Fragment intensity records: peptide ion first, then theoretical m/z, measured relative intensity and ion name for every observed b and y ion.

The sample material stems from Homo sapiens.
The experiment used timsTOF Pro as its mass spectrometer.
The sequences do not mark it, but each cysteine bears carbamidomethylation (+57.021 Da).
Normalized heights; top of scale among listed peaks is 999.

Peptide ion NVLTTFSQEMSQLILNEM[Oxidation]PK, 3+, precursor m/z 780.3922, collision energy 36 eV
391.201 817 y3
520.244 968 y4
634.286 352 y5
676.366 999 b6
747.371 452 y6
860.455 521 y7
973.539 478 y8
1020.500 666 b9
1319.670 151 y11

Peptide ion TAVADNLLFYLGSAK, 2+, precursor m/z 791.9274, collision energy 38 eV
272.160 300 b3
305.182 321 y3
343.198 278 b4
362.203 350 y4
458.225 350 b5
475.287 342 y5
572.267 218 b6
638.351 368 y6
685.352 257 b7
785.419 575 y7
798.436 392 b8
898.503 999 y8
945.504 246 b9
1011.587 407 y9
1108.567 143 b10
1125.630 82 y10
1240.657 75 y11
1311.694 96 y12

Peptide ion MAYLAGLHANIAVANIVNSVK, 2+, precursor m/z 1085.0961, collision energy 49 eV
366.148 740 b3
479.232 768 b4
546.325 703 y5
720.375 389 b7
773.452 694 y7
844.489 786 y8
857.434 518 b8
928.471 518 b9
943.557 999 y9
1042.514 462 b10
1155.598 546 b11
1241.721 305 y12
1449.817 601 y14

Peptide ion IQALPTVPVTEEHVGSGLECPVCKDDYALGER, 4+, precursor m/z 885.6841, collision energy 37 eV
313.187 874 b3
426.271 758 b4
474.267 714 y4
708.367 999 y6
708.380 80 b13^2
711.838 812 y12^2
938.421 687 y8
984.943 624 y17^2
1013.454 803 y18^2
1066.516 366 y9
1108.057 687 b21^2
1131.518 749 y20^2
1409.145 464 y25^2

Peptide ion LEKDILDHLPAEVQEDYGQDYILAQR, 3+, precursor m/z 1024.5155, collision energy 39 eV
303.178 668 y2
374.215 999 y3
486.256 413 b4
487.299 917 y4
600.383 443 y5
623.346 766 b11^2
712.424 451 b6
737.401 579 b13^2
763.446 751 y6
799.876 924 y13^2
801.430 917 b14^2
827.451 586 b7
878.473 706 y7
913.931 819 y15^2
964.510 481 b8
997.976 458 y17^2
1004.997 579 b17^2
1033.507 646 b18^2
1063.553 488 y9
1077.594 473 b9
1155.050 676 b20^2
1226.616 300 y10
1293.645 616 y22^2
1374.726 646 b12
1473.795 556 b13
1598.745 751 y13

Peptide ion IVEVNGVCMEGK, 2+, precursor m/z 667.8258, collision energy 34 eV
333.177 711 y3
464.217 974 y4
612.335 508 b6
624.248 525 y5
723.316 999 y6
780.338 863 y7
871.434 483 b8
894.381 178 y8
993.449 940 y9
1122.492 787 y10
1221.560 567 y11

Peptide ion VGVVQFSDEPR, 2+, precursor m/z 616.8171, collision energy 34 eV
256.166 162 b3
272.172 580 y2
401.214 445 y3
483.293 534 b5
516.241 999 y4
603.273 466 y5
630.361 424 b6
750.342 889 y6
878.400 727 y7
977.469 528 y8
1133.559 350 y10

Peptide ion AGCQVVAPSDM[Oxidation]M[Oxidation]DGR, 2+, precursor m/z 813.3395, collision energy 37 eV
516.224 821 b5
615.292 952 b6
641.238 616 y5
686.329 924 b7
940.350 999 y8
1011.387 990 y9
1110.455 765 y10
1209.524 458 y11